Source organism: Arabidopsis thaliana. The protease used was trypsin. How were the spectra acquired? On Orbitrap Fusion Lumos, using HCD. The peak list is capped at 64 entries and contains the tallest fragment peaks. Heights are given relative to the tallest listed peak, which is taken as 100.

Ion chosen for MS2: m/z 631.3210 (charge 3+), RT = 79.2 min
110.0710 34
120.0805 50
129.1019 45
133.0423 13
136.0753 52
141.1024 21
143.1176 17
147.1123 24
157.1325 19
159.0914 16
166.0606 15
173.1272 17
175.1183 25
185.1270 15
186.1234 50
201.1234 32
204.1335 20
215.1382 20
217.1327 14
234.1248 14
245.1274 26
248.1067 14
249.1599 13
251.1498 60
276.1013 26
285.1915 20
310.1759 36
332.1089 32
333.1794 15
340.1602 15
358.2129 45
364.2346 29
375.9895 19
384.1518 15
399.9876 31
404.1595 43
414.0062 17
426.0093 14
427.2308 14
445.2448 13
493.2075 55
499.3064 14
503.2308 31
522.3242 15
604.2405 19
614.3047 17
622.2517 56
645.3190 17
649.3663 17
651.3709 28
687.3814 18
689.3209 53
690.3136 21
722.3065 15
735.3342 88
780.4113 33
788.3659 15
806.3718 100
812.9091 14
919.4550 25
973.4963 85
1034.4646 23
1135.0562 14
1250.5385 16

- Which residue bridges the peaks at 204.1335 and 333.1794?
  The gap is 129.0459, which matches glutamate (E), residue mass 129.0426.

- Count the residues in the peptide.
  16 amino acid residues.

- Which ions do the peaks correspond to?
  147.1123 → y1+ +K
204.1335 → y2+ +G
333.1794 → y3+ +E
493.2075 → y4+ +C[Carbamidomethyl]
622.2517 → y5+ +E
735.3342 → y6+ +L
806.3718 → y7+ +A
919.4550 → y8+ +I
1250.5385 → y11+ +SED
186.1234 → b1+ +[Carbamidomethyl]-K
285.1915 → b2+ +V
973.4963 → b8+
129.1019 → y1-H2O+
604.2405 → y5-H2O+
788.3659 → y7-H2O+
364.2346 → b3-H2O+
332.1089 → internal-SED
358.2129 → internal-PFI
445.2448 → internal-PFIS
120.0805 → immonium F
133.0423 → immonium C(cam)

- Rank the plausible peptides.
  #1 [Carbamidomethyl]-KVPFISEDIALEC[Carbamidomethyl]EGK [85%]

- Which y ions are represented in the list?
  y1, y2, y3, y4, y5, y6, y7, y8 and y11.